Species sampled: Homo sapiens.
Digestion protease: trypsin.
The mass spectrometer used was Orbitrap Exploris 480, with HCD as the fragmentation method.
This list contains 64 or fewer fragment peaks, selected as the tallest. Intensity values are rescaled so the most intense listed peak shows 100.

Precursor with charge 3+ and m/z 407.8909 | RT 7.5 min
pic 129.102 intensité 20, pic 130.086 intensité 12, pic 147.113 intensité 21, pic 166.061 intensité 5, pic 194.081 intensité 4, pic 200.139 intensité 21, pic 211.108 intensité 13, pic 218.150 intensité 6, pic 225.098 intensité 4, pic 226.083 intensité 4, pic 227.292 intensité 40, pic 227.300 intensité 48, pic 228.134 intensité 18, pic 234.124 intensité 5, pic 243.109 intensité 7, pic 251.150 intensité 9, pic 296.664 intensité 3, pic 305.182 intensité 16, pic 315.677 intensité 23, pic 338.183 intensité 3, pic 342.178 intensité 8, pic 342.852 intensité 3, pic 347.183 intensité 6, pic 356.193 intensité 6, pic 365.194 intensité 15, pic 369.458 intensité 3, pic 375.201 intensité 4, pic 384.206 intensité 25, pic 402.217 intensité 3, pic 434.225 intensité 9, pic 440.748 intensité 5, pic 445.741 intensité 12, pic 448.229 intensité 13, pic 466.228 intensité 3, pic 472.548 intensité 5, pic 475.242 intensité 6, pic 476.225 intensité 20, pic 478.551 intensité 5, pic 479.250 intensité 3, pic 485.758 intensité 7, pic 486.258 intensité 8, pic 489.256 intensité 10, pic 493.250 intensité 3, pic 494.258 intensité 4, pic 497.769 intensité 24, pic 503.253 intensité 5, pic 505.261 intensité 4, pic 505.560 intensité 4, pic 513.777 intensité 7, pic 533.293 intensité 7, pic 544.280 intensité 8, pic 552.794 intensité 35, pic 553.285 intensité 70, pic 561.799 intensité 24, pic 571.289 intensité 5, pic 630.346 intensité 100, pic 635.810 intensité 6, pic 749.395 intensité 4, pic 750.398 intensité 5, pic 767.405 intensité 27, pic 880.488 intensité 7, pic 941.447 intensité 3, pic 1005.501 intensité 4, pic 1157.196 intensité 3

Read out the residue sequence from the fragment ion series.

Precursor m/z = 407.8909, charge = 3+, neutral mass = 1220.651 Da.

y ions: C-terminus first, starting mass water plus a proton (19.018):
y1 147.113: +128.095 = K
y2 218.150: +71.037 = A
y3 305.182: +87.032 = S
y4 434.225: +129.043 = E
y5 533.293: +99.068 = V
y6 630.346: +97.053 = P
y7 767.405: +137.059 = H
y8 880.488: +113.083 = L/I
Final y -> MH+: 341.17 = an unresolved gap

From a start of one proton (1.007), the b ions read from the N-terminal end:
b2 228.134: +227.127 = a gap that may be A + R, or L/I + N, or Q + V (this step gives no order)
b3 342.178: +114.044 = N

These steps get as far as <gap 227.127>NLHPVESAK, leaving the gaps open. L is written for L/I.

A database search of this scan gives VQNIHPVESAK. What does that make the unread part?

227.127 = VQ (calculated 227.127)
Total: 1220.651 Da calculated, 1220.651 Da from the precursor.

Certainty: firm
Interpreted peaks: y6 (630.346) | y10-NH3(2+) (553.285) | y10-H2O(2+) (552.794) | y7 (767.405) | y7(2+) (384.206) | y10(2+) (561.799) | y9(2+) (497.769) | y6(2+) (315.677) | y1 (147.113) | a2 (200.139) | y1-H2O (129.102) | b2 (228.134) | y3 (305.182) | internal-NIH (365.194) | b2-NH3 (211.108) | y1-NH3 (130.086) | y9-NH3(2+) (489.256) | internal-IH (251.150) | y4 (434.225) | b3 (342.178) | y8 (880.488) | internal-QN (243.109) | y5 (533.293) | y2 (218.150) | internal-QNI (356.193) | y8(2+) (440.748) | y7-H2O (749.395) | y7-H2O(2+) (375.201) | b5(2+) (296.664) | precursor-NH3(3+) (402.217) | internal-QNIH (493.250)